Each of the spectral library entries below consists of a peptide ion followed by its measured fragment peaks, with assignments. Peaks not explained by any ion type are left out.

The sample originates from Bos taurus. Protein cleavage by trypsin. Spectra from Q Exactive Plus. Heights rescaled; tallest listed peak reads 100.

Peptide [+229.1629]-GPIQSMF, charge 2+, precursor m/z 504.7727
1) <mz>101.071</mz><i>26</i> (imm Q)
2) <mz>104.053</mz><i>56</i> (imm M)
3) <mz>120.081</mz><i>95</i> (imm F)
4) <mz>166.086</mz><i>28</i> (y1)
5) <mz>230.170</mz><i>100</i> (cleaved tag)
6) <mz>287.191</mz><i>49</i> (b1)
7) <mz>384.243</mz><i>17</i> (b2)
8) <mz>469.333</mz><i>41</i> (a3)
9) <mz>497.327</mz><i>75</i> (b3)
10) <mz>597.391</mz><i>14</i> (a4)
11) <mz>625.385</mz><i>52</i> (b4)
12) <mz>694.408</mz><i>32</i> (b5-H2O)
13) <mz>712.418</mz><i>36</i> (b5)
Estimated confidence: confident, 98%

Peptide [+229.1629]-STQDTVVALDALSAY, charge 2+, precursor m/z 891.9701
1) <mz>101.071</mz><i>6</i> (imm Q)
2) <mz>136.075</mz><i>71</i> (imm Y)
3) <mz>182.081</mz><i>15</i> (y1)
4) <mz>230.170</mz><i>63</i> (cleaved tag)
5) <mz>300.155</mz><i>33</i> (ALD internal)
6) <mz>399.220</mz><i>17</i> (VALD internal)
7) <mz>661.336</mz><i>26</i> (b4)
8) <mz>744.372</mz><i>25</i> (b5-H2O)
9) <mz>762.378</mz><i>49</i> (b5)
10) <mz>833.453</mz><i>11</i> (a6)
11) <mz>861.449</mz><i>100</i> (b6)
12) <mz>960.518</mz><i>48</i> (b7)
13) <mz>1031.555</mz><i>42</i> (b8)
Estimated confidence: confident, 98%